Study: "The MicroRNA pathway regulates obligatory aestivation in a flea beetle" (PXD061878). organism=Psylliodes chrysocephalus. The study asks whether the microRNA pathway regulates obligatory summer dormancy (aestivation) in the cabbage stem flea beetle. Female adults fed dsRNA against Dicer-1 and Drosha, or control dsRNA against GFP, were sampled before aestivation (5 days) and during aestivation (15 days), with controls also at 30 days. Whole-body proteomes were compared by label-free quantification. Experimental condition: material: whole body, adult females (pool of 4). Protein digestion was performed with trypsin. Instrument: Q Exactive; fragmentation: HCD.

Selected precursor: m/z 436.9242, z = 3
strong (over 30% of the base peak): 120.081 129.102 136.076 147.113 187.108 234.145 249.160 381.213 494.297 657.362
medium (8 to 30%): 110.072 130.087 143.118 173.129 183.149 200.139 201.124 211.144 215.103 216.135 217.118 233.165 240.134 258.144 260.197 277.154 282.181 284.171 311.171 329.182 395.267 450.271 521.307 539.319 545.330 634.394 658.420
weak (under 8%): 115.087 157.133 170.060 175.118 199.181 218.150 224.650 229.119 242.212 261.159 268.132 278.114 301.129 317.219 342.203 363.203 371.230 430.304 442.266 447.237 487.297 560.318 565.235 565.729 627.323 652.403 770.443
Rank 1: EKPLALYIFSK
Confidence in the match: 99%
Modifications: none | Molecular formula: C64H101N13O16 | Theoretical neutral mass: 1307.7489 Da | Error: +1.4 ppm | Matched intensity: 67% | Backbone bonds with an ion: 7 of 10 | From protein: Aldehyde dehydrogenase (PSYICH_LOCUS11293, A0A9P0CZM6) | Taxon: Psylliodes chrysocephalus | Residues the ladder does not order: E1-K2, P3-A5
Marked peaks: imm(F) 120.08, y1-H2O 129.10, y1-NH3 130.09, imm(Y) 136.08, y1 147.11, int PL-CO 183.15, int PL 211.14, y2-H2O 216.14, y2-NH3 217.12, y2 234.15, b2-H2O 240.13, int LY-CO 249.16, b2 258.14, b5-H2O++ 261.16, int LY 277.15, int PLA 282.18, y5++ 329.18, y3-H2O 363.20, y3 381.21, int PLAL 395.27, b4-H2O 450.27, y4 494.30, b5-H2O 521.31, b5 539.32, b6-H2O 634.39, b6 652.40, y5 657.36, y6 770.44